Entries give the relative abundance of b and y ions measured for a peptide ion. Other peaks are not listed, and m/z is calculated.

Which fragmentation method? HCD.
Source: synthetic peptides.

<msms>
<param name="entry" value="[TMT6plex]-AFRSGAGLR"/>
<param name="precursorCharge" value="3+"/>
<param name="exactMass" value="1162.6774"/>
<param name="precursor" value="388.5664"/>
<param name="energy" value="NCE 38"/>
<mz>175.119 288.203 301.207 302.692 345.224 358.712 374.719 410.237 416.262 432.246 438.748 448.276 473.283 560.315 876.489</mz>
<relInt>100 9 46 12 31 4 6 8 26 16 66 29 42 48 3</relInt>
<ann>"y(1)" "y(2)" "b(1)" "b(3)++" "y(3)" "y(7)++" "b(5)++" "b(6)++" "y(4)" "y(8)++" "b(7)++" "b(2)" "y(5)" "y(6)" "b(7)"</ann>
</msms>

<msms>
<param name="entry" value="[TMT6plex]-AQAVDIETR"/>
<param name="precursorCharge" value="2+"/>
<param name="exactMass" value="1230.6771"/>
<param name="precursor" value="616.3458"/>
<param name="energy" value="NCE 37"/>
<mz>175.119 276.167 301.207 405.209 429.266 500.303 518.293 599.371 633.320 714.398 732.389 803.426 827.482 931.484 956.525 1057.573</mz>
<relInt>31 93 22 4 21 26 74 17 6 100 5 9 18 10 28 6</relInt>
<ann>"y(1)" "y(2)" "b(1)" "y(3)" "b(2)" "b(3)" "y(4)" "b(4)" "y(5)" "b(5)" "y(6)" "y(7)" "b(6)" "y(8)" "b(7)" "b(8)"</ann>
</msms>

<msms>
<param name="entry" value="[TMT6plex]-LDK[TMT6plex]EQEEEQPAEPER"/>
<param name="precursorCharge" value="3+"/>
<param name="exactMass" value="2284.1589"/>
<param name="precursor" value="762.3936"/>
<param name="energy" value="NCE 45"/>
<mz>175.119 304.162 343.254 401.214 408.273 458.281 472.794 530.257 536.824 665.866 698.347 730.388 794.417 815.539 826.405 944.582 955.448 1084.491 1201.683 1213.533 1330.725 1341.592 1459.768 1470.634</mz>
<relInt>100 5 19 96 8 57 18 7 18 26 36 24 11 2 12 3 9 7 2 4 2 3 2 2</relInt>
<ann>"y(1)" "y(2)" "b(1)" "y(3)" "b(3)++" "b(2)" "b(4)++" "y(4)" "b(5)++" "b(7)++" "y(6)" "b(8)++" "b(9)++" "b(3)" "y(7)" "b(4)" "y(8)" "y(9)" "b(6)" "y(10)" "b(7)" "y(11)" "b(8)" "y(12)"</ann>
</msms>

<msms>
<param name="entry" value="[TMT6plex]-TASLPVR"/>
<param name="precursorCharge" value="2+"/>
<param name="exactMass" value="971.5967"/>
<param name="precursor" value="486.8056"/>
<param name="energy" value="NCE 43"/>
<mz>175.119 274.187 331.218 371.240 402.255 484.324 489.287 571.356 602.371 642.393 699.424</mz>
<relInt>100 2 12 19 16 4 65 6 57 9 4</relInt>
<ann>"y(1)" "y(2)" "b(1)" "y(3)" "b(2)" "y(4)" "b(3)" "y(5)" "b(4)" "y(6)" "b(5)"</ann>
</msms>

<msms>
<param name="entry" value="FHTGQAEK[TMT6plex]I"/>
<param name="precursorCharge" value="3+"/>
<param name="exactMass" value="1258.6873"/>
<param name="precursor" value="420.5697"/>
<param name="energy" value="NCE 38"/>
<mz>132.102 285.135 286.135 386.182 443.204 489.360 571.262 618.402 642.299 689.440</mz>
<relInt>29 100 18 18 7 86 17 13 9 5</relInt>
<ann>"y(1)" "b(2)" "b(5)++" "b(3)" "b(4)" "y(2)" "b(5)" "y(3)" "b(6)" "y(4)"</ann>
</msms>

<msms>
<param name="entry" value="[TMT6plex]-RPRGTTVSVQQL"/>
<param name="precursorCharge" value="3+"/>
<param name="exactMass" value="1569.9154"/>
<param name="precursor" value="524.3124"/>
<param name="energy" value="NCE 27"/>
<mz>132.102 260.160 388.219 487.287 499.309 542.825 592.359 656.388 720.418</mz>
<relInt>7 14 2 3 2 7 38 100 26</relInt>
<ann>"y(1)" "y(2)" "y(3)" "y(4)" "b(7)++" "b(8)++" "b(9)++" "b(10)++" "b(11)++"</ann>
</msms>

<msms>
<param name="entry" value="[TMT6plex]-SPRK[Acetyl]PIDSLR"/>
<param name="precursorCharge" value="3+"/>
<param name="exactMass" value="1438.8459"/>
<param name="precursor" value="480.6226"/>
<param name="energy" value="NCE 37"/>
<mz>175.119 285.682 288.203 317.202 350.703 370.734 375.235 419.261 435.756 475.803 490.262 533.316 562.333 570.356 576.832 603.346 633.374 700.399 870.504 1152.657</mz>
<relInt>68 29 5 26 10 13 82 2 3 11 34 100 16 55 36 16 12 62 8 2</relInt>
<ann>"y(1)" "b(3)++" "y(2)" "b(1)" "y(6)++" "b(4)++" "y(3)" "b(5)++" "y(7)++" "b(6)++" "y(4)" "b(7)++" "y(9)++" "b(3)" "b(8)++" "y(5)" "b(9)++" "y(6)" "y(7)" "b(8)"</ann>
</msms>

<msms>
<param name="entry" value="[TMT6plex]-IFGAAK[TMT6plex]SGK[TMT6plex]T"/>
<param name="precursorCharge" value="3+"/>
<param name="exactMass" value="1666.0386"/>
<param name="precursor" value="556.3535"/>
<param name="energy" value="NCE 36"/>
<mz>343.254 477.323 489.821 490.323 523.842 525.340 534.345 547.344 560.858 567.358 589.369 595.869 618.381 621.377 662.903 689.418 978.635</mz>
<relInt>53 4 11 23 17 14 12 48 12 6 46 5 12 21 100 9 3</relInt>
<ann>"b(1)" "y(2)" "y(5)++" "b(2)" "b(6)++" "y(6)++" "y(3)" "b(3)" "y(7)++" "b(7)++" "y(8)++" "b(8)++" "b(4)" "y(4)" "y(9)++" "b(5)" "y(5)"</ann>
</msms>